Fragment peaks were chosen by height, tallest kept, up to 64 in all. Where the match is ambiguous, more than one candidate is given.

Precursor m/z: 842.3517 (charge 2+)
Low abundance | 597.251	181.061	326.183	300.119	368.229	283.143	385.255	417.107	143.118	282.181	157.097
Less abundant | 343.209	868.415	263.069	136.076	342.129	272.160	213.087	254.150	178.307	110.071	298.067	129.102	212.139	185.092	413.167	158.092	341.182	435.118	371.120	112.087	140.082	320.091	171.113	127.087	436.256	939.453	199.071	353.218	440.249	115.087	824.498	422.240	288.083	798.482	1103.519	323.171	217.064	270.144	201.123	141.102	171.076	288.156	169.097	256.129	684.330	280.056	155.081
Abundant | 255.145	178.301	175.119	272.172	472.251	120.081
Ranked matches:
#1 M(ox)DGDFYAPSPDEAPR | firm
Modifications: oxidation on M1
Elemental formula: C72H102N18O27S
Precursor mass error: +0.4 ppm
Matched intensity: 59%
Protein: Titin-like (O3P69_009309, A0AAW0TA07)
Organism: Scylla paramamosain
Peak labels:
255.145  y2-NH3
175.119  y1
272.172  y2
472.251  y4
120.081  imm. F
343.209  y3
868.415  y8
263.069  b2
136.076  imm. Y
342.129  internal PDE
213.087  internal PD
185.092  internal PS
413.167  internal PDEA
158.092  y1-NH3
435.118  b4
371.120  b4-CH4SO
112.087  imm. R-NH3
320.091  b3
939.453  y9
199.071  b2-CH4SO
288.083  internal DGD
141.102  internal AP-CO
169.097  internal AP
256.129  internal APS
684.330  y6
597.251  internal PSPDEA
326.183  y3-NH3
300.119  internal SPD
417.107  b4-H2O
157.097  internal PS-CO

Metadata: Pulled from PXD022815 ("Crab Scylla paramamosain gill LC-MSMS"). Organism(s): Scylla paramamosain. Proteins were cut into peptides with trypsin. Precursors were fragmented using HCD; instrument: Orbitrap Fusion Lumos.